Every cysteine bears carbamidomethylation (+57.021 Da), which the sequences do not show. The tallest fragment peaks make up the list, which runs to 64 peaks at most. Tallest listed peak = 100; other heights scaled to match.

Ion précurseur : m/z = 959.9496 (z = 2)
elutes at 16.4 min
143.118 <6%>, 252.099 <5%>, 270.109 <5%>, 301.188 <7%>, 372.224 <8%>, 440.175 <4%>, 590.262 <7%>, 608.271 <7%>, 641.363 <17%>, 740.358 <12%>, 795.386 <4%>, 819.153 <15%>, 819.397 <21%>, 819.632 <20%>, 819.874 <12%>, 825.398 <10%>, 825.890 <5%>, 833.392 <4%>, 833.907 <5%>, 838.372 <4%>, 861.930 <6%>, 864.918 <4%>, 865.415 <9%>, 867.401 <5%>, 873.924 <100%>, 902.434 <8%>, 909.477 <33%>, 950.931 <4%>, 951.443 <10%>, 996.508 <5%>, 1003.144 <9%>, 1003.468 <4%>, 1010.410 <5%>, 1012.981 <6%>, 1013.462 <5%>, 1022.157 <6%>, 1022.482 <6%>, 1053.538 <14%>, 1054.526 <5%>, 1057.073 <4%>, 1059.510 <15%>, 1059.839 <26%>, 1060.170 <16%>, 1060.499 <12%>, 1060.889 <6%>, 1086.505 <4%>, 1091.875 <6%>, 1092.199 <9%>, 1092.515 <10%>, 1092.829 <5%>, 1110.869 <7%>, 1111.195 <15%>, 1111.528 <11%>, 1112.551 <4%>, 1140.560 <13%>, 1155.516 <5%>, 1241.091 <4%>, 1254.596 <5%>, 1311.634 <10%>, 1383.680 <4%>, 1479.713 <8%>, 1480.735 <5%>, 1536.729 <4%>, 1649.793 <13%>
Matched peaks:
y3: 301.188
y4: 372.224
y7: 641.363
y10: 909.477
y11: 996.508
y12: 1053.538
y13: 1140.560
y14: 1254.596
y15: 1311.634
y17: 1479.713
y17²⁺: 740.358
y18: 1536.729
y19: 1649.793
y19²⁺: 825.398
y20²⁺: 873.924
y21²⁺: 902.434
b3: 270.109
b5: 440.175
b7: 608.271
b12: 1010.410
y9-NH3: 795.386
y20-H2O²⁺: 864.918
y20-NH3²⁺: 865.415
b3-H2O: 252.099
b7-H2O: 590.262
parent-H2O²⁺: 950.931
parent-NH3²⁺: 951.443
Best candidate: DGPP(ox)GPAGNSGSPGNP(ox)GVAGPK - more likely than not

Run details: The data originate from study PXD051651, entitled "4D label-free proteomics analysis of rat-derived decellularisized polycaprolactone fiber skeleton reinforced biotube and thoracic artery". The specimen is from Rattus norvegicus. Conditions of this sample: material: decellularized polycaprolactone fiber reinforced biotube. Digestion protease: trypsin. Note that the data were acquired on Orbitrap Fusion with HCD fragmentation.